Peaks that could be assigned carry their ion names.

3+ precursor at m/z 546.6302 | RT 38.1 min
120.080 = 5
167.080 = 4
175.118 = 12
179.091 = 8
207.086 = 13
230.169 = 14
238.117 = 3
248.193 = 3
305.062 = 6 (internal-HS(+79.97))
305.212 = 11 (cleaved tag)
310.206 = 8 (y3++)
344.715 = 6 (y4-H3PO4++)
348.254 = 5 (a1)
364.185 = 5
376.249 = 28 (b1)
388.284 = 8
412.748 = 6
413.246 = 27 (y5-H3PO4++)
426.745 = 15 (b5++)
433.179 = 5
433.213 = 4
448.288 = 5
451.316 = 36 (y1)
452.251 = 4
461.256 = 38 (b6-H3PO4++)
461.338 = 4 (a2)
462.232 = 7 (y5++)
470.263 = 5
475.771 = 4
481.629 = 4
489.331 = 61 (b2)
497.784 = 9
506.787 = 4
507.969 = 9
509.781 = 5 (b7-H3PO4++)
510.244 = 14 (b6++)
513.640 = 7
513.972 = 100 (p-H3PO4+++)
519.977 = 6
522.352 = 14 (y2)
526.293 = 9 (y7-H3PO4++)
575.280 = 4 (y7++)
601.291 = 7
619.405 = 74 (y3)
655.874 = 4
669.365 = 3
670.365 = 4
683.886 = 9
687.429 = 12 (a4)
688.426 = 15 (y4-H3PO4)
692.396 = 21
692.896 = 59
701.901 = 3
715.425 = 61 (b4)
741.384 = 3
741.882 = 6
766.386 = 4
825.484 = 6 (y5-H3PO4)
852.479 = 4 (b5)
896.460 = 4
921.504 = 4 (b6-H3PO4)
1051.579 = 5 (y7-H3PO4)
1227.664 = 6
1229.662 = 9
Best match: (+304.21)-ALPEHS(+79.97)PAK(+304.21) - near certain
Monoisotopic mass: 1636.8835 Da
Share of listed intensity explained: 67%
Cleavages seen: 7 of 8
Protein match: MAPK-interacting and spindle-stabilizing protein-like (MAPK1IP1L, Q8NDC0)
Species: Homo sapiens
Precursor neutral mass: 1636.869 Da
Termini: one end was not made by the enzyme

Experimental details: Species listed for the study: Homo sapiens and Bos taurus. The study develops a post-labelling treatment to reverse over-labelling of serine, threonine and tyrosine residues by NHS-ester isobaric (TMT) reagents, aiming to improve identification and quantitation. A BSA/casein digest was treated with methanol, ammonium hydroxide, hydroxylamine or methylamine, and TMTpro-labelled Expi293 human cell peptides were quenched with Tris, hydroxylamine or methylamine, then pooled and phospho-enriched to test compatibility with phosphopeptides. Experimental condition: strain: Expi293; material: cell line tryptic peptides; treatment: pooled quench conditions; extract: phosphopeptide enriched (Zr IMAC); pooled channels: Tris, hydroxylamine, methylamine quench. Digested with trypsin. Spectra from Orbitrap Ascend, fragmentation method HCD.